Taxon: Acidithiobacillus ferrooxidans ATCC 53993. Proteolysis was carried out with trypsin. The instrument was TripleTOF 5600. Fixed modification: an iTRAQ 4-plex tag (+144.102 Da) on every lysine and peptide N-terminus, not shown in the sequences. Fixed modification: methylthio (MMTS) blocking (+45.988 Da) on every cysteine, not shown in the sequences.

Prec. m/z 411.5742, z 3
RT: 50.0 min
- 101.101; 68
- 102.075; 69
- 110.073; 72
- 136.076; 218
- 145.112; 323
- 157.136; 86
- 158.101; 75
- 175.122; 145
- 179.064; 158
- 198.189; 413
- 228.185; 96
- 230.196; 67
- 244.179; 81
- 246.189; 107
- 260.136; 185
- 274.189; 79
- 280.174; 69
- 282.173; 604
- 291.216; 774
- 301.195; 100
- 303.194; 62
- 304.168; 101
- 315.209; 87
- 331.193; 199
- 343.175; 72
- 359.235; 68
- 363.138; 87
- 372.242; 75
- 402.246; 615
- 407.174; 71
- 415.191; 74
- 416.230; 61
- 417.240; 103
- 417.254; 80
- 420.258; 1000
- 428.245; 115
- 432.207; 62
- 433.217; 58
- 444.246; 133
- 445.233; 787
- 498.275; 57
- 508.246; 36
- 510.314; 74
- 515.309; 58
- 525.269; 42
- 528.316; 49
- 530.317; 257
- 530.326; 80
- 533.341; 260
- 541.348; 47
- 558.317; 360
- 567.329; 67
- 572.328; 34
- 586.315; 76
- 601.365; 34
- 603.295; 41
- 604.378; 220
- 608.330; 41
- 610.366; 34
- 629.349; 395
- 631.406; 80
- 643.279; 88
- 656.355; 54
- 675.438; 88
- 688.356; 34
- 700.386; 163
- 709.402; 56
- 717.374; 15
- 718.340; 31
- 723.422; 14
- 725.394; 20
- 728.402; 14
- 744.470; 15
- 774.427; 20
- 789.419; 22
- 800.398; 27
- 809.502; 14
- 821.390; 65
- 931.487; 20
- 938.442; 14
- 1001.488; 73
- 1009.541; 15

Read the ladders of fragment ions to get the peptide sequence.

A neutral mass of 1231.701 Da follows from the precursor at m/z 411.5742 with charge 3+.

We read the y series from the C-terminus, starting from water plus a proton (19.018):
y1 291.216: +272.198 = K(+144.10)
y2 420.258: +129.042 = E
y3 533.341: +113.083 = L/I
y4 604.378: +71.037 = A
From the last y ion up to MH+: 628.33 = a gap, not read here

b series, reading in from the N-terminus, initial value a proton (1.007):
b1 282.173: +281.166 = H with the terminal +144.10
b2 445.233: +163.060 = Y
b3 558.317: +113.084 = L/I
b4 629.349: +71.032 = A
b5 700.386: +71.037 = A
Gap between the last b ion and the whole peptide (MH+, less water): 514.31 = a gap, not read here

Calculated mass 1231.717 Da; matched peptide HYIAAIEK. The masses do not tell L from I, so that choice is not read from the ladders.

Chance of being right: 99%
Annotation:
- y1, 291.216
- y2, 420.258
- y3, 533.341
- y4, 604.378
- b1, 282.173
- b2, 445.233
- b3, 558.317
- b4, 629.349
- b5, 700.386
- y1-NH3, 274.189
- y2-H2O, 402.246
- a2, 417.240
- a3, 530.317
- H immonium, 110.073
- Y immonium, 136.076